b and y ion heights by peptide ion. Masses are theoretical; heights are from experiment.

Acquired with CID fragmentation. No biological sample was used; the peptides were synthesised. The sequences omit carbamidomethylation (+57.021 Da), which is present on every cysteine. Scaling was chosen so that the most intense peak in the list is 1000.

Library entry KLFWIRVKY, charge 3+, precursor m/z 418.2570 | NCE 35
<mz>182.08</mz><i>919</i> [y1]
<mz>195.13</mz><i>10</i> [b3^2]
<mz>205.13</mz><i>6</i> [y3^2]
<mz>242.19</mz><i>58</i> [b2]
<mz>283.18</mz><i>20</i> [y4^2]
<mz>288.17</mz><i>8</i> [b4^2]
<mz>310.18</mz><i>165</i> [y2]
<mz>339.72</mz><i>16</i> [y5^2]
<mz>389.25</mz><i>13</i> [b3]
<mz>409.24</mz><i>360</i> [y3]
<mz>422.76</mz><i>3</i> [b6^2]
<mz>432.76</mz><i>62</i> [y6^2]
<mz>472.30</mz><i>75</i> [b7^2]
<mz>506.29</mz><i>585</i> [y7^2]
<mz>536.34</mz><i>1000</i> [b8^2]
<mz>562.83</mz><i>495</i> [y8^2]
<mz>565.35</mz><i>34</i> [y4]
<mz>575.33</mz><i>10</i> [b4]
<mz>678.43</mz><i>49</i> [y5]
<mz>688.42</mz><i>3</i> [b5]
<mz>844.52</mz><i>1</i> [b6]
<mz>864.51</mz><i>37</i> [y6]
<mz>943.59</mz><i>15</i> [b7]
<mz>1011.58</mz><i>4</i> [y7]
<mz>1124.66</mz><i>1</i> [y8]

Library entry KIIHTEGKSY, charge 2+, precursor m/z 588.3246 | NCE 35
<mz>182.08</mz><i>390</i> [y1]
<mz>242.19</mz><i>32</i> [b2]
<mz>269.11</mz><i>126</i> [y2]
<mz>292.14</mz><i>21</i> [y5^2]
<mz>297.19</mz><i>31</i> [b5^2]
<mz>355.27</mz><i>38</i> [b3]
<mz>390.22</mz><i>80</i> [b7^2]
<mz>397.21</mz><i>60</i> [y3]
<mz>411.19</mz><i>42</i> [y7^2]
<mz>454.23</mz><i>74</i> [y4]
<mz>454.27</mz><i>74</i> [b8^2]
<mz>492.33</mz><i>109</i> [b4]
<mz>497.79</mz><i>1000</i> [b9^2]
<mz>524.28</mz><i>149</i> [y9^2]
<mz>583.27</mz><i>7</i> [y5]
<mz>593.38</mz><i>22</i> [b5]
<mz>684.32</mz><i>65</i> [y6]
<mz>722.42</mz><i>34</i> [b6]
<mz>779.44</mz><i>58</i> [b7]
<mz>821.38</mz><i>34</i> [y7]
<mz>907.54</mz><i>194</i> [b8]
<mz>934.46</mz><i>42</i> [y8]
<mz>994.57</mz><i>479</i> [b9]
<mz>1047.55</mz><i>56</i> [y9]

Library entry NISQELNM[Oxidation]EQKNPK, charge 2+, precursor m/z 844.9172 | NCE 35
<mz>244.17</mz><i>102</i> [y2]
<mz>315.17</mz><i>17</i> [b3]
<mz>358.21</mz><i>228</i> [y3]
<mz>443.22</mz><i>14</i> [b4]
<mz>445.72</mz><i>16</i> [y7^2]
<mz>486.30</mz><i>95</i> [y4]
<mz>559.29</mz><i>32</i> [y9^2]
<mz>572.27</mz><i>137</i> [b5]
<mz>614.36</mz><i>189</i> [y5]
<mz>623.81</mz><i>39</i> [y10^2]
<mz>666.32</mz><i>33</i> [b11^2]
<mz>685.35</mz><i>74</i> [b6]
<mz>687.84</mz><i>43</i> [y11^2]
<mz>723.34</mz><i>87</i> [b12^2]
<mz>731.35</mz><i>1000</i> [y12^2]
<mz>743.40</mz><i>119</i> [y6]
<mz>787.90</mz><i>103</i> [y13^2]
<mz>799.39</mz><i>111</i> [b7]
<mz>890.44</mz><i>125</i> [y7]
<mz>946.43</mz><i>34</i> [b8]
<mz>1004.48</mz><i>327</i> [y8]
<mz>1075.47</mz><i>52</i> [b9]
<mz>1117.57</mz><i>287</i> [y9]
<mz>1203.53</mz><i>78</i> [b10]
<mz>1246.61</mz><i>133</i> [y10]
<mz>1331.63</mz><i>163</i> [b11]
<mz>1374.67</mz><i>45</i> [y11]
<mz>1445.67</mz><i>365</i> [b12]
<mz>1461.70</mz><i>138</i> [y12]
<mz>1542.72</mz><i>12</i> [b13]

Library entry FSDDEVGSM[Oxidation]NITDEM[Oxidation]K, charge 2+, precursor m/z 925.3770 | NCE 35
<mz>294.15</mz><i>34</i> [y2]
<mz>350.13</mz><i>19</i> [b3]
<mz>423.19</mz><i>86</i> [y3]
<mz>465.16</mz><i>86</i> [b4]
<mz>507.22</mz><i>14</i> [y8^2]
<mz>538.22</mz><i>144</i> [y4]
<mz>579.24</mz><i>8</i> [y10^2]
<mz>594.20</mz><i>96</i> [b5]
<mz>628.78</mz><i>28</i> [y11^2]
<mz>639.27</mz><i>441</i> [y5]
<mz>693.27</mz><i>224</i> [b6]
<mz>693.30</mz><i>224</i> [y12^2]
<mz>750.29</mz><i>69</i> [b7]
<mz>750.81</mz><i>69</i> [y13^2]
<mz>752.35</mz><i>58</i> [y6]
<mz>808.33</mz><i>45</i> [y14^2]
<mz>837.33</mz><i>42</i> [b8]
<mz>851.84</mz><i>102</i> [y15^2]
<mz>866.39</mz><i>185</i> [y7]
<mz>984.36</mz><i>65</i> [b9]
<mz>1013.43</mz><i>124</i> [y8]
<mz>1098.40</mz><i>27</i> [b10]
<mz>1100.46</mz><i>150</i> [y9]
<mz>1157.48</mz><i>1000</i> [y10]
<mz>1211.49</mz><i>213</i> [b11]
<mz>1256.55</mz><i>253</i> [y11]
<mz>1312.54</mz><i>60</i> [b12]
<mz>1385.59</mz><i>54</i> [y12]
<mz>1427.56</mz><i>89</i> [b13]
<mz>1500.62</mz><i>21</i> [y13]
<mz>1556.61</mz><i>33</i> [b14]
<mz>1615.65</mz><i>8</i> [y14]
<mz>1702.68</mz><i>4</i> [y15]
<mz>1703.64</mz><i>30</i> [b15]

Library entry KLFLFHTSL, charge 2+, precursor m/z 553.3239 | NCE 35
<mz>219.13</mz><i>148</i> [y2]
<mz>229.12</mz><i>6</i> [y4^2]
<mz>242.19</mz><i>172</i> [b2]
<mz>320.18</mz><i>193</i> [y3]
<mz>325.21</mz><i>12</i> [b5^2]
<mz>359.20</mz><i>7</i> [y6^2]
<mz>389.25</mz><i>145</i> [b3]
<mz>393.74</mz><i>216</i> [b6^2]
<mz>444.26</mz><i>795</i> [b7^2]
<mz>457.24</mz><i>688</i> [y4]
<mz>487.78</mz><i>1000</i> [b8^2]
<mz>489.28</mz><i>20</i> [y8^2]
<mz>502.34</mz><i>404</i> [b4]
<mz>604.31</mz><i>449</i> [y5]
<mz>649.41</mz><i>511</i> [b5]
<mz>717.39</mz><i>311</i> [y6]
<mz>786.47</mz><i>717</i> [b6]
<mz>864.46</mz><i>924</i> [y7]
<mz>887.51</mz><i>270</i> [b7]
<mz>974.55</mz><i>196</i> [b8]
<mz>977.55</mz><i>705</i> [y8]

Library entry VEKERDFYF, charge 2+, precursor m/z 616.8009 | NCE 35
<mz>229.12</mz><i>123</i> [b2]
<mz>243.63</mz><i>1</i> [b4^2]
<mz>329.15</mz><i>160</i> [y2]
<mz>357.21</mz><i>9</i> [b3]
<mz>374.18</mz><i>1</i> [y5^2]
<mz>379.20</mz><i>12</i> [b6^2]
<mz>438.70</mz><i>35</i> [y6^2]
<mz>452.73</mz><i>54</i> [b7^2]
<mz>476.22</mz><i>172</i> [y3]
<mz>486.26</mz><i>78</i> [b4]
<mz>502.75</mz><i>860</i> [y7^2]
<mz>534.26</mz><i>1000</i> [b8^2]
<mz>567.27</mz><i>208</i> [y8^2]
<mz>591.24</mz><i>8</i> [y4]
<mz>642.36</mz><i>56</i> [b5]
<mz>747.35</mz><i>121</i> [y5]
<mz>757.38</mz><i>402</i> [b6]
<mz>876.39</mz><i>238</i> [y6]
<mz>904.45</mz><i>277</i> [b7]
<mz>1004.48</mz><i>260</i> [y7]
<mz>1067.52</mz><i>129</i> [b8]
<mz>1133.53</mz><i>20</i> [y8]

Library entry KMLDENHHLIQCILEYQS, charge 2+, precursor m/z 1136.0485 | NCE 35
<mz>373.23</mz><i>5</i> [b3]
<mz>397.17</mz><i>17</i> [y3]
<mz>488.25</mz><i>55</i> [b4]
<mz>526.21</mz><i>11</i> [y4]
<mz>559.77</mz><i>7</i> [b9^2]
<mz>616.32</mz><i>14</i> [b10^2]
<mz>617.30</mz><i>18</i> [b5]
<mz>639.30</mz><i>28</i> [y5]
<mz>680.35</mz><i>30</i> [b11^2]
<mz>702.35</mz><i>3</i> [y11^2]
<mz>731.34</mz><i>16</i> [b6]
<mz>752.38</mz><i>38</i> [y6]
<mz>760.36</mz><i>47</i> [b12^2]
<mz>816.90</mz><i>134</i> [b13^2]
<mz>868.40</mz><i>81</i> [b7]
<mz>873.44</mz><i>273</i> [b14^2]
<mz>892.43</mz><i>28</i> [y14^2]
<mz>912.41</mz><i>25</i> [y7]
<mz>937.97</mz><i>644</i> [b15^2]
<mz>949.94</mz><i>14</i> [y15^2]
<mz>1005.46</mz><i>193</i> [b8]
<mz>1006.48</mz><i>94</i> [y16^2]
<mz>1019.50</mz><i>707</i> [b16^2]
<mz>1040.47</mz><i>62</i> [y8]
<mz>1072.00</mz><i>28</i> [y17^2]
<mz>1083.53</mz><i>1000</i> [b17^2]
<mz>1118.54</mz><i>357</i> [b9]

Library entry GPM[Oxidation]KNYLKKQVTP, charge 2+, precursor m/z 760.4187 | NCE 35
<mz>302.12</mz><i>1</i> [b3]
<mz>354.16</mz><i>4</i> [b6^2]
<mz>430.21</mz><i>16</i> [b4]
<mz>444.25</mz><i>2</i> [y4]
<mz>544.25</mz><i>6</i> [b5]
<mz>572.34</mz><i>30</i> [y5]
<mz>609.86</mz><i>13</i> [y10^2]
<mz>652.36</mz><i>270</i> [b11^2]
<mz>683.38</mz><i>13</i> [y11^2]
<mz>700.44</mz><i>14</i> [y6]
<mz>702.89</mz><i>1000</i> [b12^2]
<mz>707.32</mz><i>25</i> [b6]
<mz>813.52</mz><i>15</i> [y7]
<mz>820.40</mz><i>35</i> [b7]
<mz>948.50</mz><i>40</i> [b8]
<mz>976.58</mz><i>13</i> [y8]
<mz>1076.59</mz><i>23</i> [b9]
<mz>1090.63</mz><i>17</i> [y9]
<mz>1204.65</mz><i>3</i> [b10]
<mz>1218.72</mz><i>2</i> [y10]
<mz>1303.72</mz><i>16</i> [b11]
<mz>1365.76</mz><i>3</i> [y11]

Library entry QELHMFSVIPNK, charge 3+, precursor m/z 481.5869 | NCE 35
<mz>147.11</mz><i>16</i> [y1]
<mz>179.61</mz><i>17</i> [y3^2]
<mz>236.15</mz><i>42</i> [y4^2]
<mz>258.11</mz><i>21</i> [b2]
<mz>261.16</mz><i>29</i> [y2]
<mz>285.68</mz><i>31</i> [y5^2]
<mz>320.15</mz><i>38</i> [b5^2]
<mz>329.20</mz><i>49</i> [y6^2]
<mz>358.21</mz><i>1000</i> [y3]
<mz>371.19</mz><i>337</i> [b3]
<mz>393.68</mz><i>148</i> [b6^2]
<mz>402.73</mz><i>165</i> [y7^2]
<mz>437.20</mz><i>55</i> [b7^2]
<mz>468.25</mz><i>365</i> [y8^2]
<mz>471.29</mz><i>509</i> [y4]
<mz>486.73</mz><i>21</i> [b8^2]
<mz>508.25</mz><i>64</i> [b4]
<mz>536.78</mz><i>63</i> [y9^2]
<mz>543.28</mz><i>44</i> [b9^2]
<mz>570.36</mz><i>330</i> [y5]
<mz>591.80</mz><i>13</i> [b10^2]
<mz>593.33</mz><i>242</i> [y10^2]
<mz>639.29</mz><i>92</i> [b5]
<mz>648.82</mz><i>43</i> [b11^2]
<mz>657.39</mz><i>913</i> [y6]
<mz>786.36</mz><i>18</i> [b6]
<mz>804.46</mz><i>294</i> [y7]
<mz>873.39</mz><i>9</i> [b7]
<mz>935.50</mz><i>21</i> [y8]
<mz>972.46</mz><i>28</i> [b8]
<mz>1085.54</mz><i>7</i> [b9]

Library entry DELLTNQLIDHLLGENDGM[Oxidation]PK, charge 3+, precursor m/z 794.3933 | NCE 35
<mz>244.17</mz><i>108</i> [y2]
<mz>245.08</mz><i>127</i> [b2]
<mz>282.13</mz><i>24</i> [y5^2]
<mz>339.15</mz><i>43</i> [y6^2]
<mz>358.16</mz><i>218</i> [b3]
<mz>391.20</mz><i>59</i> [y3]
<mz>403.67</mz><i>42</i> [y7^2]
<mz>432.18</mz><i>34</i> [y8^2]
<mz>448.22</mz><i>148</i> [y4]
<mz>471.24</mz><i>164</i> [b4]
<mz>488.72</mz><i>151</i> [y9^2]
<mz>545.27</mz><i>196</i> [y10^2]
<mz>563.25</mz><i>87</i> [y5]
<mz>572.29</mz><i>150</i> [b5]
<mz>646.83</mz><i>468</i> [b11^2]
<mz>671.31</mz><i>265</i> [y12^2]
<mz>677.29</mz><i>273</i> [y6]
<mz>686.34</mz><i>203</i> [b6]
<mz>703.37</mz><i>720</i> [b12^2]
<mz>727.85</mz><i>188</i> [y13^2]
<mz>759.91</mz><i>596</i> [b13^2]
<mz>784.39</mz><i>210</i> [y14^2]
<mz>788.42</mz><i>19</i> [b14^2]
<mz>806.33</mz><i>102</i> [y7]
<mz>814.39</mz><i>122</i> [b7]
<mz>848.42</mz><i>98</i> [y15^2]
<mz>852.94</mz><i>130</i> [b15^2]
<mz>863.36</mz><i>1000</i> [y8]
<mz>927.48</mz><i>234</i> [b8]
<mz>955.97</mz><i>790</i> [y17^2]
<mz>967.48</mz><i>134</i> [b17^2]
<mz>976.44</mz><i>163</i> [y9]
<mz>995.99</mz><i>120</i> [b18^2]
<mz>1012.51</mz><i>706</i> [y18^2]
<mz>1040.56</mz><i>165</i> [b9]
<mz>1069.51</mz><i>677</i> [b19^2]
<mz>1089.52</mz><i>123</i> [y10]
<mz>1133.57</mz><i>99</i> [y20^2]
<mz>1155.59</mz><i>64</i> [b10]
<mz>1226.58</mz><i>69</i> [y11]
<mz>1292.65</mz><i>26</i> [b11]
<mz>1341.61</mz><i>56</i> [y12]
<mz>1405.73</mz><i>68</i> [b12]
<mz>1518.82</mz><i>41</i> [b13]
<mz>1575.84</mz><i>20</i> [b14]

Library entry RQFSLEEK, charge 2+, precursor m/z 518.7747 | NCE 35
<mz>147.11</mz><i>9</i> [y1]
<mz>260.14</mz><i>2</i> [b4^2]
<mz>276.16</mz><i>262</i> [y2]
<mz>285.17</mz><i>15</i> [b2]
<mz>303.16</mz><i>3</i> [y5^2]
<mz>381.20</mz><i>2</i> [b6^2]
<mz>405.20</mz><i>22</i> [y3]
<mz>432.24</mz><i>33</i> [b3]
<mz>440.72</mz><i>1</i> [y7^2]
<mz>605.31</mz><i>32</i> [y5]
<mz>632.35</mz><i>158</i> [b5]
<mz>752.38</mz><i>22</i> [y6]
<mz>761.39</mz><i>1000</i> [b6]
<mz>880.44</mz><i>21</i> [y7]
<mz>890.44</mz><i>375</i> [b7]

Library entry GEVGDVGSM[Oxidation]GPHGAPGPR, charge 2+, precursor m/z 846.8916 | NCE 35
<mz>272.17</mz><i>37</i> [y2]
<mz>286.14</mz><i>13</i> [b3]
<mz>329.19</mz><i>35</i> [y3]
<mz>343.16</mz><i>18</i> [b4]
<mz>423.22</mz><i>13</i> [y9^2]
<mz>426.25</mz><i>984</i> [y4]
<mz>458.19</mz><i>67</i> [b5]
<mz>496.74</mz><i>16</i> [y10^2]
<mz>497.28</mz><i>235</i> [y5]
<mz>540.26</mz><i>37</i> [y11^2]
<mz>554.30</mz><i>767</i> [y6]
<mz>557.26</mz><i>138</i> [b6]
<mz>568.77</mz><i>192</i> [y12^2]
<mz>570.24</mz><i>15</i> [b12^2]
<mz>614.28</mz><i>46</i> [b7]
<mz>618.30</mz><i>1000</i> [y13^2]
<mz>634.27</mz><i>5</i> [b14^2]
<mz>675.81</mz><i>80</i> [y14^2]
<mz>691.36</mz><i>88</i> [y7]
<mz>701.31</mz><i>58</i> [b8]
<mz>704.33</mz><i>385</i> [y15^2]
<mz>711.31</mz><i>10</i> [b16^2]
<mz>753.86</mz><i>663</i> [y16^2]
<mz>759.84</mz><i>6</i> [b17^2]
<mz>788.42</mz><i>294</i> [y8]
<mz>818.38</mz><i>28</i> [y17^2]
<mz>845.44</mz><i>3</i> [y9]
<mz>905.37</mz><i>42</i> [b10]
<mz>992.47</mz><i>200</i> [y10]
<mz>1002.42</mz><i>9</i> [b11]
<mz>1079.51</mz><i>196</i> [y11]
<mz>1136.53</mz><i>765</i> [y12]
<mz>1139.48</mz><i>442</i> [b12]
<mz>1196.50</mz><i>187</i> [b13]
<mz>1235.59</mz><i>141</i> [y13]
<mz>1267.54</mz><i>983</i> [b14]
<mz>1350.62</mz><i>40</i> [y14]
<mz>1364.59</mz><i>35</i> [b15]
<mz>1407.64</mz><i>67</i> [y15]
<mz>1421.61</mz><i>41</i> [b16]
<mz>1506.71</mz><i>12</i> [y16]
<mz>1518.66</mz><i>16</i> [b17]

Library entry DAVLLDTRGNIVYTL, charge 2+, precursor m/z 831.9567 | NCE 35
<mz>233.15</mz><i>8</i> [y2]
<mz>286.14</mz><i>9</i> [b3]
<mz>396.21</mz><i>232</i> [y3]
<mz>399.22</mz><i>19</i> [b4]
<mz>468.27</mz><i>6</i> [y8^2]
<mz>471.26</mz><i>4</i> [b9^2]
<mz>495.28</mz><i>256</i> [y4]
<mz>512.31</mz><i>43</i> [b5]
<mz>528.28</mz><i>18</i> [b10^2]
<mz>576.31</mz><i>16</i> [y10^2]
<mz>584.82</mz><i>73</i> [b11^2]
<mz>608.37</mz><i>52</i> [y5]
<mz>627.33</mz><i>29</i> [b6]
<mz>632.85</mz><i>12</i> [y11^2]
<mz>634.35</mz><i>269</i> [b12^2]
<mz>689.39</mz><i>47</i> [y12^2]
<mz>715.89</mz><i>399</i> [b13^2]
<mz>722.41</mz><i>37</i> [y6]
<mz>728.38</mz><i>18</i> [b7]
<mz>738.92</mz><i>43</i> [y13^2]
<mz>766.41</mz><i>911</i> [b14^2]
<mz>774.44</mz><i>42</i> [y14^2]
<mz>779.43</mz><i>80</i> [y7]
<mz>884.48</mz><i>76</i> [b8]
<mz>935.53</mz><i>20</i> [y8]
<mz>941.51</mz><i>19</i> [b9]
<mz>1036.58</mz><i>43</i> [y9]
<mz>1055.55</mz><i>97</i> [b10]
<mz>1151.61</mz><i>50</i> [y10]
<mz>1168.63</mz><i>1000</i> [b11]
<mz>1264.69</mz><i>33</i> [y11]
<mz>1267.70</mz><i>691</i> [b12]
<mz>1377.77</mz><i>15</i> [y12]
<mz>1430.76</mz><i>147</i> [b13]
<mz>1531.81</mz><i>1</i> [b14]